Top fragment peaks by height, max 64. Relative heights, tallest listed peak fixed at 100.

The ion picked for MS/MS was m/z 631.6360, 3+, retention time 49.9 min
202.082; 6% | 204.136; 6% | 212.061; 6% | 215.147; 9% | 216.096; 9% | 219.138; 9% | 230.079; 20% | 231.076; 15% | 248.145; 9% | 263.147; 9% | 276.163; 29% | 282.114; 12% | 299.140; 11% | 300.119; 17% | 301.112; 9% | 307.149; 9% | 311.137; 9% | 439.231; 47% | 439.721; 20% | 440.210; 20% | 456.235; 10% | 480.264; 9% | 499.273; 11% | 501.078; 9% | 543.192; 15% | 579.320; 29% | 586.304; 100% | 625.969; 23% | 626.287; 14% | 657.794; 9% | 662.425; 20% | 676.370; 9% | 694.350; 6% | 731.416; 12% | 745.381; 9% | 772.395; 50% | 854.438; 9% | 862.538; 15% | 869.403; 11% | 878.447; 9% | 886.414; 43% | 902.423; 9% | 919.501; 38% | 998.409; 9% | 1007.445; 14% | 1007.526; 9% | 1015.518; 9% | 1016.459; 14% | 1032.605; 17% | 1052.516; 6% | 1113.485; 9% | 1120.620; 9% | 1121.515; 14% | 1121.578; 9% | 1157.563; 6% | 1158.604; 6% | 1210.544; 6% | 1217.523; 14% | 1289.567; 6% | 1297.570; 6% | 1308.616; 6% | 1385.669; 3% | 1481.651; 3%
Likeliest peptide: HKELAPSDENWFYTR
Confidence in the match: 99%
PTMs: none
Error: +0.5 ppm
Backbone bonds with an ion: 8 of 14
Measured neutral mass: 1891.886 Da
Residues the ladder does not order: H1-A5, S7-D8, T14-R15
Labelled peaks:
276.16,y2
300.12,internal PSD
311.14,internal FY
439.23,y3
439.72,b8 2+
579.32,b5
586.30,y4
625.97,precursor-NH3 3+
657.79,y10 2+
676.37,b6
869.40,y6-NH3
878.45,b8
886.41,y6
1113.49,y8-NH3
1121.52,b10
1217.52,y9
1289.57,b11-H2O
1297.57,y10-NH3
1481.65,y12-NH3

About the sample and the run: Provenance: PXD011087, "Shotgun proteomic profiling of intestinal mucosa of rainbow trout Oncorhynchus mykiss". Source species: Oncorhynchus mykiss. Conditions of this sample: material: posterior intestinal mucosa; treatment: mock exposure (sterile tryptic soya broth); time: 3 days post exposure; extract: FASP tryptic digest. Proteolysis: trypsin. Mass spectrometer used: TripleTOF 5600.